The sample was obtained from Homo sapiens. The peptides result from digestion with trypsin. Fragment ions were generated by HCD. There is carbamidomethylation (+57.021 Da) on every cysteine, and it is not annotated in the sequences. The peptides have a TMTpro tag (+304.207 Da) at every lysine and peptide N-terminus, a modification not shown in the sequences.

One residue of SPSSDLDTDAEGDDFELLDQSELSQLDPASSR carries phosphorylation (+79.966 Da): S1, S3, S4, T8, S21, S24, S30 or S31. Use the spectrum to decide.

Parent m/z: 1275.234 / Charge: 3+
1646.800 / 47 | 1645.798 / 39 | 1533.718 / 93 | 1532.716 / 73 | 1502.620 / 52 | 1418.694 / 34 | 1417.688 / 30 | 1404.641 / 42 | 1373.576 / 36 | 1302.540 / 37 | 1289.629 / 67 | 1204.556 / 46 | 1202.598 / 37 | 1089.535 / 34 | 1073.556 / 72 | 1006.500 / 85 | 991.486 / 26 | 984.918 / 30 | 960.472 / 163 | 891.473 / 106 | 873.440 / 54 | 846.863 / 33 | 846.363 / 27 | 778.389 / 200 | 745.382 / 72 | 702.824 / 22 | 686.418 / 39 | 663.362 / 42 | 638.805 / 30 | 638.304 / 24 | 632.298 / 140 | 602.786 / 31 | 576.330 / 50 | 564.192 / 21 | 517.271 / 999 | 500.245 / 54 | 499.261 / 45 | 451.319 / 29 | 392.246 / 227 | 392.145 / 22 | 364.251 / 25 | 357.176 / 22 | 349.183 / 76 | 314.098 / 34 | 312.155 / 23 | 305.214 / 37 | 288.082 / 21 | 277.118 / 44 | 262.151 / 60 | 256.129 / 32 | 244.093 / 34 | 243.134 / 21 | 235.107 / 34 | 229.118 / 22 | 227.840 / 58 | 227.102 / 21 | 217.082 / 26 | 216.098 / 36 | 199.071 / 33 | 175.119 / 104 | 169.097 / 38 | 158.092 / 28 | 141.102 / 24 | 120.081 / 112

The site that agrees with b5 at 778.389, b6 at 891.473 and b7 at 1006.500 is T8 and not S4. The ion evidence from b5 at 778.389, b6 at 891.473 and b7 at 1006.500 matches a modified T8 and not a modification on S3. b1 at 392.246, b5 at 778.389 and b6 at 891.473 will fit T8 but will not fit S1. The site of modification is T8; the peptide is SPSSDLDT(+79.97)DAEGDDFELLDQSELSQLDPASSR.

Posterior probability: 0.99
Peak labels: y1 175.119, y2 262.151, y3 349.183, y5 517.271, y6 632.298, y7 745.382, y8 873.440, y9 960.472, y10 1073.556, y11 1202.598, y12 1289.629, y13 1417.688, y14 1532.716, y15 1645.798, b1 392.246, b3 576.330, b4 663.362, b5 778.389, b6 891.473, b7 1006.500, b9 1302.540, b10 1373.576, b11 1502.620, y1-NH3 158.092, y5-H2O 499.261, y5-NH3 500.245, b8-H3PO4 1089.535, b9-H3PO4 1204.556, b11-H3PO4 1404.641, a1 364.251, internal PA-CO 141.102, internal PA 169.097, internal SE-H2O 199.071, internal QS 216.098, internal SE 217.082, internal DL 229.118, internal EL 243.134, internal DQ 244.093, internal PAS 256.129, internal FE 277.118, internal GDD 288.082, internal LDQ 357.176, internal DFE 392.145, immonium F 120.081, intact tag 305.214, y13 isotope 1418.694, y14 isotope 1533.718, y15 isotope 1646.800